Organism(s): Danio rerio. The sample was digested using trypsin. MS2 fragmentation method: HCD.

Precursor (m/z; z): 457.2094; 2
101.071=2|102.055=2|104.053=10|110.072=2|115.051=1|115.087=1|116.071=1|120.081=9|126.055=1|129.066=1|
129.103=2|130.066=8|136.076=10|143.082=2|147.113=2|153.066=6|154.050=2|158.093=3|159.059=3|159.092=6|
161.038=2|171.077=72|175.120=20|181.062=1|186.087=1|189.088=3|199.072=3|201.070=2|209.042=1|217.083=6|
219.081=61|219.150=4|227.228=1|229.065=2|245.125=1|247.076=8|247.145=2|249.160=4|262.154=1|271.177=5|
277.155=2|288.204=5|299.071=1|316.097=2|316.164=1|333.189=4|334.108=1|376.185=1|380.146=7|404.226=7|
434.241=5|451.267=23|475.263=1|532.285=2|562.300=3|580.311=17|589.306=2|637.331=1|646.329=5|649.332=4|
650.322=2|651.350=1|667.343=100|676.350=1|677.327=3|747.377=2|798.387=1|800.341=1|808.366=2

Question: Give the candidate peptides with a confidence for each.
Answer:
1) DMSEYIR: very likely

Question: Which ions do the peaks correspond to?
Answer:
- 175.12: y(1)
- 288.20: y(2)
- 451.27: y(3)
- 580.31: y(4)
- 667.34: y(5)
- 798.39: y(6)
- 247.08: b(2)
- 334.11: b(3)
- 158.09: y(1)-NH3
- 271.18: y(2)-NH3
- 434.24: y(3)-NH3
- 562.30: y(4)-H2O
- 649.33: y(5)-H2O
- 650.32: y(5)-NH3
- 229.07: b(2)-H2O
- 316.10: b(3)-H2O
- 219.08: a(2)
- 189.09: int. SE-CO
- 199.07: int. SE-H2O
- 217.08: int. SE
- 249.16: int. YI-CO
- 277.16: int. YI
- 380.15: int. SEY
- 102.06: imm(E)
- 104.05: imm(M)
- 136.08: imm(Y)
Another precursor seems to contribute: VFTSWTGGGAAASR, charge 3, m/z 456.56; its peaks: b(2) 247.15, y(2) 262.15, y(3) 333.19, y(4) 404.23, y(5) 475.26, y(6) 532.29, y(7) 589.31, y(8) 646.33, y(9) 747.38